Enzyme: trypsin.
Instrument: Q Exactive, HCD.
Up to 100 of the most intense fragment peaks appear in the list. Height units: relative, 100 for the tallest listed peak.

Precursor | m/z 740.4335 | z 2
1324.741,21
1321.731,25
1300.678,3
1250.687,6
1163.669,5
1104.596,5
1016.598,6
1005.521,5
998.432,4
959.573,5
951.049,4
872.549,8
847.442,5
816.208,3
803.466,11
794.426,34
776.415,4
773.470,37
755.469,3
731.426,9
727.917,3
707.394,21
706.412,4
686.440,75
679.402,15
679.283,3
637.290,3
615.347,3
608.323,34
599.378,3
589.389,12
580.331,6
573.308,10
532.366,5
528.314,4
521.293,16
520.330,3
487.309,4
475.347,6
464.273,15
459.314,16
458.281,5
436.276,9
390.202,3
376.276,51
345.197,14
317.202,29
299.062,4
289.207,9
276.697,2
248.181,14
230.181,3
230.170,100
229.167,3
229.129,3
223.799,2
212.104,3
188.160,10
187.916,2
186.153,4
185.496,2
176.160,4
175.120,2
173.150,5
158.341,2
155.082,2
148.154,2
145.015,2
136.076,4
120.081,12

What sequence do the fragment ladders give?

From precursor m/z 740.4335 and charge 2+, the neutral mass comes to 1478.852 Da.

y ladder as read from the C-terminus, with water plus a proton (19.018) as the base:
y1 376.276: +357.258 = K(+229.16)
y2 475.347: +99.071 = V
y3 532.366: +57.019 = G
y4 589.389: +57.023 = G
y5 686.440: +97.051 = P
y6 773.470: +87.030 = S
y7 872.549: +99.079 = V
y8 959.573: +87.024 = S
y9 1016.598: +57.025 = G
y10 1163.669: +147.071 = F
MH+ - last y ion: 316.19 = S with the terminal +229.16

b fragments, read from the N-terminus, starting with one proton (1.007):
b1 317.202: +316.195 = S with the terminal +229.16
b2 464.273: +147.071 = F
b3 521.293: +57.020 = G
b4 608.323: +87.030 = S
b5 707.394: +99.071 = V
b6 794.426: +87.032 = S
b ion 1005.521: +211.095 = a gap, perhaps N + P
b ion 1104.596: +99.075 = V
Between the last b ion and the whole peptide (MH+ - H2O): 357.25 = K(+229.16)

With a calculated mass of 1478.850 Da, [TMT6plex]-SFGSVSPGGVK[TMT6plex] is the matched peptide.

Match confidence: 0.99
Assignments:
376.276,y1
475.347,y2
532.366,y3
589.389,y4
686.440,y5
773.470,y6
872.549,y7
959.573,y8
1016.598,y9
1163.669,y10
317.202,b1
464.273,b2
521.293,b3
608.323,b4
707.394,b5
794.426,b6
1005.521,b9
1104.596,b10
755.469,y6-H2O
776.415,b6-H2O
289.207,a1
436.276,a2
580.331,a4
679.402,a5
731.426,precursor-H2O++
155.082,internal PG
212.104,internal PGG
120.081,F immonium
230.170,tag ion